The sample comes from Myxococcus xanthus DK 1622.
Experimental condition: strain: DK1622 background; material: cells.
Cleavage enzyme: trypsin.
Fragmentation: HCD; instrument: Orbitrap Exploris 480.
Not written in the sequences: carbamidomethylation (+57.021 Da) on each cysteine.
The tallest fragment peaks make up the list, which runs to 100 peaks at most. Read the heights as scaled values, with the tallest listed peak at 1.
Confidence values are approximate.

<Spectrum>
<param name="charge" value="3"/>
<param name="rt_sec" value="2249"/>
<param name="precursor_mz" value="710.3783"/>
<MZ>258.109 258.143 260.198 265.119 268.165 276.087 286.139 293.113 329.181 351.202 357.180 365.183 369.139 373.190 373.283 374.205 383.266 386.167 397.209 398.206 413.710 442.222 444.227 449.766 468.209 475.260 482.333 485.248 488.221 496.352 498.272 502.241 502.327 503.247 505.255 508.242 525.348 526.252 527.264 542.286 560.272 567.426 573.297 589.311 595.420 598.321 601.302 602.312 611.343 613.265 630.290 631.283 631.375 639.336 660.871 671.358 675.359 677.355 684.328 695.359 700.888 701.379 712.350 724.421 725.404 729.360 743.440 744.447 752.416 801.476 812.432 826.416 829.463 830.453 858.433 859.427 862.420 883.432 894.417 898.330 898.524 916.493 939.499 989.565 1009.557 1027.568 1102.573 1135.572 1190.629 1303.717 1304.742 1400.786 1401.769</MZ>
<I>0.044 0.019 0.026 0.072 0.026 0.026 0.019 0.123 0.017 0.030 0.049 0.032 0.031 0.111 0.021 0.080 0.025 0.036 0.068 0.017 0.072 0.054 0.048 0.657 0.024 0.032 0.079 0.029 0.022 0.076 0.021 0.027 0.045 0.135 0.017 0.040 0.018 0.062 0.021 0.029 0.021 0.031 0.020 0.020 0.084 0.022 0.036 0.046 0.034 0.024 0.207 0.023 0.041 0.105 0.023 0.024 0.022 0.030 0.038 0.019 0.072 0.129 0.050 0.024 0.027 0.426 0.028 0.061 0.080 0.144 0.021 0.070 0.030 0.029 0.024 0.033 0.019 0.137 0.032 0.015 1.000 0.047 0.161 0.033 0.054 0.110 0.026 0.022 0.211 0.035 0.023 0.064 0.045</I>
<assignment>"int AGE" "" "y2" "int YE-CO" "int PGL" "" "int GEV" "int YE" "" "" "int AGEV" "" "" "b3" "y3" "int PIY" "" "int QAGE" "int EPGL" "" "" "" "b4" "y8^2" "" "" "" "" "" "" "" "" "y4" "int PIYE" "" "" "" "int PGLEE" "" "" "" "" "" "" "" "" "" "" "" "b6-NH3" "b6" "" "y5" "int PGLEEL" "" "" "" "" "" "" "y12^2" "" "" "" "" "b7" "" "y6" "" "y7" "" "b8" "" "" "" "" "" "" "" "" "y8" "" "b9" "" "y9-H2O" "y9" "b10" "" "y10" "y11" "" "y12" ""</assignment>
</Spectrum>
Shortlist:
- MLQAGEVPIYEPGLEELIK | 99%
Modified residues: none; Molecular formula: C97H157N21O30S; Calculated mass: 2128.1126 Da; Mass error: +0.2 ppm; Explained intensity: 68%; Bonds covered: 14 of 18; Protein match: UDP-glucose 6-dehydrogenase (MXAN_1048, Q1DDG4); Protein positions: 38-56; Residues whose order the peaks leave open: M1-Q3, G5-E6, I18-K19